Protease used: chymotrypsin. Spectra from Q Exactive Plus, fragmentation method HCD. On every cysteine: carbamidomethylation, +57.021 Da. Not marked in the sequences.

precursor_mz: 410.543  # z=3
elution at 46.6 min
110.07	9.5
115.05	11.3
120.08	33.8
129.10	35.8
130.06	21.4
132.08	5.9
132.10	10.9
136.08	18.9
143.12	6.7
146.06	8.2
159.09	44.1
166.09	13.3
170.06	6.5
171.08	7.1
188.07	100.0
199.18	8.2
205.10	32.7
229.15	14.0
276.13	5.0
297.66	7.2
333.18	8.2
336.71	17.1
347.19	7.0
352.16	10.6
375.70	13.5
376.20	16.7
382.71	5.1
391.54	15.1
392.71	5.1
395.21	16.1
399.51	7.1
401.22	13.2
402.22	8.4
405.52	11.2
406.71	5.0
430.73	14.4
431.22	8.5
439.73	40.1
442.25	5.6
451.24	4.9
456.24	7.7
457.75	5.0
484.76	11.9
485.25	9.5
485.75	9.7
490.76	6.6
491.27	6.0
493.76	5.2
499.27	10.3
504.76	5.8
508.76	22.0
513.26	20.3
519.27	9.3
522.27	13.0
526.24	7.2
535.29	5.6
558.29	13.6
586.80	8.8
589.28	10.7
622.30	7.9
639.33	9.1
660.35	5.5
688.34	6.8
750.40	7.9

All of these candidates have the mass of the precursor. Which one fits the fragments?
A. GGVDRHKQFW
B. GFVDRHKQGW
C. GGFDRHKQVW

A
Matched fragment ions of the b and y series: 12 for A, 4 for B and 6 for C.

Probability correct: 99%
Peak identities: 110.07 Imm-H; 115.05 b2+; 120.08 Imm-F; 159.09 Imm-W; 205.10 y1+; 352.16 y2+; 375.70 b7++; 391.54 y9+++; 430.73 b8-H2O++; 431.22 b8-NH3++; 439.73 b8++; 451.24 y6++; 504.76 b9-NH3++; 508.76 y7++; 513.26 b9++; 558.29 y8++; 586.80 y9++; 622.30 b6+; 750.40 b7+